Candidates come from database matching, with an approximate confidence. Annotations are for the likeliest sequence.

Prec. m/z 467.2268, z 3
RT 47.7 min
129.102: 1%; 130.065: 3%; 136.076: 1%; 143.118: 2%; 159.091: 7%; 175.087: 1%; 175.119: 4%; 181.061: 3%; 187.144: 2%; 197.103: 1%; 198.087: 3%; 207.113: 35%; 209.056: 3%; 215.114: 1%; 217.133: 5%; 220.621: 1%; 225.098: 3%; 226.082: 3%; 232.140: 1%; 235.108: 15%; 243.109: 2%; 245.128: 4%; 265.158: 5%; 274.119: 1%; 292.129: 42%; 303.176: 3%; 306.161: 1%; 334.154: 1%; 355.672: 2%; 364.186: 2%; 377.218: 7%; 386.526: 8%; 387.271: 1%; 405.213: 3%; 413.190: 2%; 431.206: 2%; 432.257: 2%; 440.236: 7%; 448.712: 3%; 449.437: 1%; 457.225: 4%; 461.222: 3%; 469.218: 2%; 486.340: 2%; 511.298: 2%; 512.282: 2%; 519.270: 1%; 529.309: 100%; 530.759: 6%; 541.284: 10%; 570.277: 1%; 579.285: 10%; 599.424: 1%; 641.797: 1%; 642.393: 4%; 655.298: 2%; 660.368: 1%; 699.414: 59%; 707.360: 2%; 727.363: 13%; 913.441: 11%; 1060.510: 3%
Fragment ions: 175.12 [y1 +R], 303.18 [y2 +Q], 440.24 [y3 +H], 220.62 [y3^2], 541.28 [y4 +T], 727.36 [y5 +W], 364.19 [y5^2], 913.44 [y6 +W], 457.23 [y6^2], 1060.51 [y7 +F], 530.76 [y7^2], 579.29 [y8^2 +P], 386.53 [y8^3], 243.11 [b2 +QN], 355.67 [y5-17^2], 448.71 [y6-17^2], 570.28 [y8-18^2], 225.10 [b2-18], 226.08 [b2-17], 469.22 [b4-18], 655.30 [b5-18], 215.11 [a2], 461.22 [precursor-18^3], 431.21 [internal-PFW], 159.09 [imm. W]
Hits:
* QNPFWWTHQR [99%]
Mods: none; Elemental formula: C66H86N20O15; Calculated mass: 1398.6582 Da; Precursor error: +0.3 ppm; Cleavages seen: 8 of 9; From protein: Pre-mRNA-processing-splicing factor 8 (PRPF8, Q6P2Q9); Protein positions: 1450-1459; Species: Homo sapiens; Neutral mass: 1398.659 Da; Order taken from the database: Q1-N2
Probably mixed in: SFGLPSIGR (2+, m/z 467.26): 232.14 [y2], 235.11 [b2], 292.13 [b3], 405.21 [b4], 432.26 [y4], 529.31 [y5], 642.39 [y6], 699.41 [y7]

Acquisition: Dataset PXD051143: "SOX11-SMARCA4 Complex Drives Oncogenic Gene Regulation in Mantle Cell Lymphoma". The sample analysed here came from Homo sapiens. Sample details: strain: JVM2; material: nuclear protein extract; genotype: BioID2-SOX11 fusion; treatment: doxycycline 0.1 ug/mL and biotin 50 uM; time: 24 h; extract: streptavidin pull-down of biotinylated proteins. Enzyme used for proteolysis: trypsin. MS2 spectra: HCD, acquired on Orbitrap Fusion Lumos.